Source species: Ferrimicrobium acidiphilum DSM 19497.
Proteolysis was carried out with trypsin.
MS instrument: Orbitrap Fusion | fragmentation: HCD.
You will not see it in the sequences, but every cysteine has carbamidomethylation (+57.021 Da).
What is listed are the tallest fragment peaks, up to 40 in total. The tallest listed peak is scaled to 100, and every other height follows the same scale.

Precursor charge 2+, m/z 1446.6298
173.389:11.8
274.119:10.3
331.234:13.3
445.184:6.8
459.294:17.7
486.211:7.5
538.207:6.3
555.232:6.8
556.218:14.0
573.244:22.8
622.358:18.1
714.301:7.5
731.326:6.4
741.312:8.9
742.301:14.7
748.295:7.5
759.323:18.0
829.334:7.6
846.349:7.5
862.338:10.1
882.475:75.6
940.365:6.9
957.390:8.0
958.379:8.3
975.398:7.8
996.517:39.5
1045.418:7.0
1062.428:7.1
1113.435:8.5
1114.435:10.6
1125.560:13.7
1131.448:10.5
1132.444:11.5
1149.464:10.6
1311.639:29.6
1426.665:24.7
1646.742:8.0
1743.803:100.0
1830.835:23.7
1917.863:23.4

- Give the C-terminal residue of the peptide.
  It is lysine (K).

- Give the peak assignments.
  331.234,y3 +ALK
459.294,y4 +Q
622.358,y5 +Y
882.475,y7 +PY
996.517,y8 +N
1125.560,y9 +E
1311.639,y10 +W
1426.665,y11 +D
1646.742,y13 +GY
1743.803,y14 +P
1830.835,y15 +S
1917.863,y16 +S
274.119,b2 +SW
445.184,b4 +GN
573.244,b5 +Q
759.323,b6 +W
846.349,b7 +S
975.398,b8 +E
1062.428,b9 +S
1149.464,b10 +S
555.232,b5-H2O
556.218,b5-NH3
741.312,b6-H2O
742.301,b6-NH3
829.334,b7-NH3
957.390,b8-H2O
958.379,b8-NH3
1131.448,b10-H2O
1132.444,b10-NH3
731.326,a6
486.211,WGNQ internal
748.295,PGYDWE internal

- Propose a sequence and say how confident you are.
  SWGNQWSESSPGYDWENPYYQALK
Conf.: very strong

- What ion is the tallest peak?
  m/z 1743.803, ion y14, the last 14 residues (PGYDWENPYYQALK), charge 1+.

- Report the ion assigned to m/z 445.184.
  m/z 445.184 corresponds to b4, i.e. the first 4 residues (SWGN), charge 1+.

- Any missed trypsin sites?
  No missed sites.

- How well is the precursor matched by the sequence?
  The m/z should be 1446.6304 in theory, so the error is -0.4 ppm.